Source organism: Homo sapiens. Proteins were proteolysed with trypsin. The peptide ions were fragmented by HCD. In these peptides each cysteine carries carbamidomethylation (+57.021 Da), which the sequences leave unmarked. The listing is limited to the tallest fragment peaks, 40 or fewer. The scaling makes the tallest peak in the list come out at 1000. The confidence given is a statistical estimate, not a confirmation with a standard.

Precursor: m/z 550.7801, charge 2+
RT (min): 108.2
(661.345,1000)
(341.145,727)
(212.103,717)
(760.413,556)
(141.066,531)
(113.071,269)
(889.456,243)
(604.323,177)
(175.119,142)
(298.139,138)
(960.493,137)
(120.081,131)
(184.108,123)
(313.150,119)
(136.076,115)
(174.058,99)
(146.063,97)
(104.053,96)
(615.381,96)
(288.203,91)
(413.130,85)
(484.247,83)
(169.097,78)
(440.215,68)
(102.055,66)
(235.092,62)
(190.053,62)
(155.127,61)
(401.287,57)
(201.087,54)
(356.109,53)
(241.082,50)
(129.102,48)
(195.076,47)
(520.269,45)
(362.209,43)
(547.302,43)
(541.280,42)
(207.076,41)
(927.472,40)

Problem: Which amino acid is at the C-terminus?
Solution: R, arginine.

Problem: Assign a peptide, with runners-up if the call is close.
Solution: (+43.01)-PAEVGGMQLR
Probability correct: 99%
Could also be: none

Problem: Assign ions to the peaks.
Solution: E immonium 102.055; M immonium 104.053; a1 113.071; b1 141.066; y1 175.119; a2 184.108; internal AE 201.087; b2 212.103; y2 288.203; a3 313.150; b3 341.145; b4 440.215; y4 547.302; y5 604.323; y6 661.345; y7 760.413; y8 889.456; y9 960.493

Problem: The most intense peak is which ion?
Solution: At m/z 661.345: y6, corresponding to the last 6 residues (GGMQLR), charge 1+.

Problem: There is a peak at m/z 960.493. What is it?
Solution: m/z 960.493 = y9; the last 9 residues (AEVGGMQLR), charge 1+.

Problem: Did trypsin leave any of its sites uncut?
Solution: Zero missed sites.